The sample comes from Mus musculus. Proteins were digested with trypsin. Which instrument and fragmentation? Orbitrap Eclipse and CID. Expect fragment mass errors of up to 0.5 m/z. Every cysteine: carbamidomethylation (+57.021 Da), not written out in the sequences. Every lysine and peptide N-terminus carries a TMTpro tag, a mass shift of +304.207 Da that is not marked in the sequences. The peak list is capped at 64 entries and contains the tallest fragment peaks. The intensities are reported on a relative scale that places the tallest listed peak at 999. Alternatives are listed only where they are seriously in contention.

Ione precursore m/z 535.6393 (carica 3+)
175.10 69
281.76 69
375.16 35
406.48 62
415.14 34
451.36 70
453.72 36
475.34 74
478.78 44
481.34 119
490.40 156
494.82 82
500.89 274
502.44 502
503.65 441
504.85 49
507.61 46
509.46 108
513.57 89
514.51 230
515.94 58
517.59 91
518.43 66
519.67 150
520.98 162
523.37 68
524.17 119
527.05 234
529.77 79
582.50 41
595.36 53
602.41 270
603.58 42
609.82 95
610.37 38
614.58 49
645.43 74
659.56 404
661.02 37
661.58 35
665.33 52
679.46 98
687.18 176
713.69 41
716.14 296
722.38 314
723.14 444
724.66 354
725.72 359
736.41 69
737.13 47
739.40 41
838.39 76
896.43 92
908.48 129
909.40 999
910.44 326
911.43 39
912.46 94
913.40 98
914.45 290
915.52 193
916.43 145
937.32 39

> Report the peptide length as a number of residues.
11 amino acid residues.

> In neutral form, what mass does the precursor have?
1603.896 Da, i.e. (m/z − 1.00728) × 3.

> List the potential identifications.
  TRQPTDTNVIR	98%

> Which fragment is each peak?
y1 +R = 175.10; y5 = 602.41; b1 +T = 406.48; b2++ +R = 281.76; b6++ = 502.44; b8++ +TN = 609.82; b9++ +V = 659.56; b10++ +I = 716.14; y5 M+1 = 603.58

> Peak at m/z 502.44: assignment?
m/z 502.44, ion b6++, the first 6 residues (TRQPTD), charge 2+.